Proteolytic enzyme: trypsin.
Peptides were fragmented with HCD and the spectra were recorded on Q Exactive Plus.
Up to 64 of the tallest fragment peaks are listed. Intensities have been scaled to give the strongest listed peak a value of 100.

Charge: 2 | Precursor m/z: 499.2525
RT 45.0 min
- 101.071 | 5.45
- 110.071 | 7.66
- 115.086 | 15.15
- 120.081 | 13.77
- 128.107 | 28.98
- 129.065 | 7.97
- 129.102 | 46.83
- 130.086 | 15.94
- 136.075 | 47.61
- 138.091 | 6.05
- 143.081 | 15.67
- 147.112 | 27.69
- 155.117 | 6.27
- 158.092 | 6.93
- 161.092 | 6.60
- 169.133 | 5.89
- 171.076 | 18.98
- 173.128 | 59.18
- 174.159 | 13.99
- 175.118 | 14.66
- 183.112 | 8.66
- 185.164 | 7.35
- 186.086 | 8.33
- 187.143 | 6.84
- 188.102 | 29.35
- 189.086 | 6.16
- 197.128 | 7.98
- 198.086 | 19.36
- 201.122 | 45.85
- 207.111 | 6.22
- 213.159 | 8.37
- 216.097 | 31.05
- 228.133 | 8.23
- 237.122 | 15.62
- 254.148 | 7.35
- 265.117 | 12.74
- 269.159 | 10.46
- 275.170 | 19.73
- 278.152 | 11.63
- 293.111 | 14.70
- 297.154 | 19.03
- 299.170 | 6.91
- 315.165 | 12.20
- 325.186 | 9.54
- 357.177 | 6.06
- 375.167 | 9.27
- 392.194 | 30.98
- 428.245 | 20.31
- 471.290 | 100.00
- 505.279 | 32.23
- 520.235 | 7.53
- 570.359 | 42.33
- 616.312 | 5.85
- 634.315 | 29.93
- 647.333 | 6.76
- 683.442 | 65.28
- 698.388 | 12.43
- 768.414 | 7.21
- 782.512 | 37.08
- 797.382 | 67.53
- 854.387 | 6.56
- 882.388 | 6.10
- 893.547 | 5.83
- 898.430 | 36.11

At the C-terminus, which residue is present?
K = lysine.

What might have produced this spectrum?
VTYEINMK
Certainty: firm

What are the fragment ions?
129.102 = y1-H2O, 130.086 = y1-NH3, 136.075 = imm(Y), 147.112 = y1, 173.128 = a2, 183.112 = b2-H2O, 201.122 = b2, 278.152 = y2, 357.177 = internal EIN, 375.167 = y3-NH3, 392.194 = y3, 505.279 = y4, 520.235 = internal YEIN, 616.312 = y5-H2O, 634.315 = y5, 797.382 = y6, 898.430 = y7